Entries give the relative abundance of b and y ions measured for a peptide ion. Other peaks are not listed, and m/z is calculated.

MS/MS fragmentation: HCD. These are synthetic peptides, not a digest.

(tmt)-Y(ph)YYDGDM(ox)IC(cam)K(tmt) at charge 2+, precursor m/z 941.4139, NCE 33
376.276 48 (y1);
536.306 39 (y2);
636.263 21 (b2);
649.390 15 (y3);
796.426 21 (y4);
799.327 17 (b3);
911.453 3 (y5);
914.353 100 (b4);
968.474 31 (y6);
971.375 6 (b5);
1083.501 5 (y7);
1086.402 52 (b6);
1246.565 6 (y8);
1409.628 5 (y9)

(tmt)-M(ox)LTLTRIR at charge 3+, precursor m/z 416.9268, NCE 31
175.119 100 (y1);
222.656 9 (y3²⁺);
288.203 36 (y2);
329.722 85 (y5²⁺);
377.206 36 (b1);
380.245 30 (y6²⁺);
436.787 57 (y7²⁺);
444.304 9 (y3);
481.289 28 (b6²⁺);
490.290 25 (b2);
537.831 6 (b7²⁺);
545.352 21 (y4);
591.337 25 (b3);
658.436 11 (y5);
704.421 6 (b4);
759.484 9 (y6);
872.568 4 (y7)

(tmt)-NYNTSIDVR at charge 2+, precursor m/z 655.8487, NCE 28
175.119 6 (y1);
274.187 100 (y2);
344.213 3 (b1);
507.276 2 (b2);
621.319 1 (b3);
722.367 1 (b4);
809.399 1 (b5);
922.483 1 (b6);
1037.510 24 (b7)

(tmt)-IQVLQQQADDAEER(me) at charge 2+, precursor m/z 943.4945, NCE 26
189.135 61 (y1);
318.177 80 (y2);
343.254 83 (b1);
447.220 7 (y3);
471.313 60 (b2);
518.257 100 (y4);
570.381 59 (b3);
633.284 73 (y5);
683.465 50 (b4);
748.311 9 (y6);
772.371 3 (y13²⁺);
811.524 35 (b5);
819.348 15 (y7);
939.582 25 (b6);
947.406 18 (y8);
1067.641 16 (b7);
1075.465 16 (y9);
1138.678 9 (b8);
1203.524 19 (y10);
1253.705 27 (b9);
1316.608 23 (y11);
1368.732 31 (b10);
1439.769 4 (b11);
1543.735 21 (y13);
1568.812 16 (b12);
1697.854 11 (b13)

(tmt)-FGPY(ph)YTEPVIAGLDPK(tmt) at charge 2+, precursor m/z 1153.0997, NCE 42
376.276 16 (y1);
377.239 18 (b1);
434.260 17 (b2);
473.328 100 (y2);
588.355 2 (y3);
758.461 1 (y5);
774.343 3 (b4);
937.406 2 (b5);
1167.496 3 (b7)

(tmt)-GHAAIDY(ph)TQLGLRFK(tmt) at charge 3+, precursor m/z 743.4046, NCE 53
212.629 23 (b2²⁺);
248.147 36 (b3²⁺);
283.666 30 (b4²⁺);
287.192 64 (b1);
340.208 3 (b5²⁺);
376.276 29 (y1);
397.722 20 (b6²⁺);
424.251 100 (b2);
495.288 60 (b3);
519.236 1 (b7²⁺);
523.344 28 (y2);
566.325 52 (b4);
679.409 8 (b5);
792.529 1 (y4);
794.436 15 (b6);
849.551 3 (y5);
962.635 2 (y6);
1090.693 2 (y7)

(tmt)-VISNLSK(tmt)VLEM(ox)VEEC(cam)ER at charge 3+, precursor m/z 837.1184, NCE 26
175.119 64 (y1);
304.162 8 (y2);
329.239 83 (b1);
442.323 42 (b2);
464.192 36 (y3);
529.355 11 (b3);
593.235 40 (y4);
600.889 79 (b7²⁺);
643.398 19 (b4);
650.424 100 (b8²⁺);
706.966 81 (b9²⁺);
722.277 17 (y5);
756.482 19 (b5);
771.487 100 (b10²⁺);
821.346 17 (y6);
833.921 8 (y11²⁺);
843.514 8 (b6);
845.005 23 (b11²⁺);
877.437 9 (y12²⁺);
894.539 21 (b12²⁺);
959.060 36 (b13²⁺);
968.381 15 (y7);
991.000 4 (y14²⁺);
1023.581 21 (b14²⁺);
1034.516 21 (y15²⁺);
1091.058 40 (y16²⁺);
1097.424 11 (y8);
1168.118 21 (b16²⁺);
1210.508 13 (y9);
1309.576 8 (y10)

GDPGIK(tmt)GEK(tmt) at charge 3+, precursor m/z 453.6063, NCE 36
173.056 5 (b2);
270.108 2 (b3);
327.130 6 (b4);
376.276 29 (y1);
440.214 2 (b5);
460.302 99 (y4²⁺);
505.318 8 (y2);
516.845 32 (y5²⁺);
545.355 100 (y6²⁺);
562.340 48 (y3);
593.882 27 (y7²⁺)

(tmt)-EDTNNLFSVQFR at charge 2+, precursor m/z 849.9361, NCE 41
175.119 59 (y1);
322.187 15 (y2);
359.213 32 (b1);
450.246 12 (y3);
474.240 71 (b2);
549.314 10 (y4);
575.287 16 (b3);
636.346 13 (y5);
689.330 45 (b4);
783.415 12 (y6);
803.373 100 (b5);
896.499 10 (y7);
916.457 35 (b6);
1010.542 7 (y8);
1063.526 12 (b7);
1124.585 7 (y9);
1150.558 8 (b8);
1225.632 23 (y10);
1340.659 7 (y11);
1524.753 6 (b11)

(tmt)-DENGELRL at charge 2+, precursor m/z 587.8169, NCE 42
132.102 5 (y1);
288.203 61 (y2);
345.197 37 (b1);
401.287 53 (y3);
474.240 27 (b2);
522.270 15 (b7²⁺);
587.351 17 (y5);
645.304 50 (b4);
701.394 15 (y6);
774.347 100 (b5);
830.437 33 (y7);
887.431 18 (b6)

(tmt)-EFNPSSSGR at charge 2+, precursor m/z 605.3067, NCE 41
175.119 53 (y1);
232.140 10 (y2);
319.172 5 (y3);
359.213 51 (b1);
406.204 10 (y4);
506.281 38 (b2);
590.289 51 (y6);
620.324 100 (b3);
704.332 17 (y7);
717.377 4 (b4);
804.409 12 (b5);
851.401 45 (y8);
891.441 6 (b6);
1035.495 15 (b8)

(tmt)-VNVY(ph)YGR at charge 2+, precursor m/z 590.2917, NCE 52
175.119 55 (y1);
232.140 20 (y2);
329.239 37 (b1);
395.204 10 (y3);
443.282 100 (b2);
542.350 34 (b3);
638.233 3 (y4);
737.302 1 (y5);
785.380 2 (b4);
851.345 1 (y6)